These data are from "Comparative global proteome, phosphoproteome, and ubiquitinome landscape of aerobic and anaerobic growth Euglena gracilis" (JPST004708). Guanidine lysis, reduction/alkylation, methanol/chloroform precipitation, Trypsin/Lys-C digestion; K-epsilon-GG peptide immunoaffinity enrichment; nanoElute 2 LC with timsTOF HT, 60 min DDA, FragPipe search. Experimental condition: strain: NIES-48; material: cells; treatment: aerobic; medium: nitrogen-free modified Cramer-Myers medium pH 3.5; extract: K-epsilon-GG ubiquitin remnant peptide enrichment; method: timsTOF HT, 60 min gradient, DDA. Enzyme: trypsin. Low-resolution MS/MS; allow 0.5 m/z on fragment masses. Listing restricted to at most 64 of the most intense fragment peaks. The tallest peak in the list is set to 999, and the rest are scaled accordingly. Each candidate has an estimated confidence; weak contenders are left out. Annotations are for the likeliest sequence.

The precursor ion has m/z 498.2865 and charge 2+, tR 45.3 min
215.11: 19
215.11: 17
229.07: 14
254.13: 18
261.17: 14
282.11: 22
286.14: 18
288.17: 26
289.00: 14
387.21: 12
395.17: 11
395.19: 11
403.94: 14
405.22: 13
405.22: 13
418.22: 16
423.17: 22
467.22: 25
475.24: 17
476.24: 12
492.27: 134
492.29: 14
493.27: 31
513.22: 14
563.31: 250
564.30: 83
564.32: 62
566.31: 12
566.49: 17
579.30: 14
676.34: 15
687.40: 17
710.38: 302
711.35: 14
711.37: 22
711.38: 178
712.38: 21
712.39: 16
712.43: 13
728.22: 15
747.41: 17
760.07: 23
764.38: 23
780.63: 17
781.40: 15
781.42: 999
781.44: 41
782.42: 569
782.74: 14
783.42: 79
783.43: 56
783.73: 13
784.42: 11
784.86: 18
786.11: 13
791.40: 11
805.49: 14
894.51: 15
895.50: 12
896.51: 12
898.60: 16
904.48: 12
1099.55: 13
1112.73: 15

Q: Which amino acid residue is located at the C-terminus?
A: Arginine (R).

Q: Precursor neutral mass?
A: Evaluating 2 × (m/z − 1.00728) gives 994.558 Da.

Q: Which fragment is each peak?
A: y2 at 288.17, y4 at 492.27, y5 at 563.31, y5^2 at 282.11, y6 at 710.38, y7 at 781.42, y7-17 at 764.38, y5 M+1 at 564.30, y6 M+1 at 711.35

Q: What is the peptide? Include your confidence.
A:
* TIAFAGFLR [0.99]

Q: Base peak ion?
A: m/z 781.42 corresponds to y7, i.e. the last 7 residues (AFAGFLR), charge 1+.

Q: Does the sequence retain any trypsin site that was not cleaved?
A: Zero missed sites.

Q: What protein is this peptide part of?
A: 40S ribosomal protein S21 (A0A7L5NXY5), residues 51 to 59.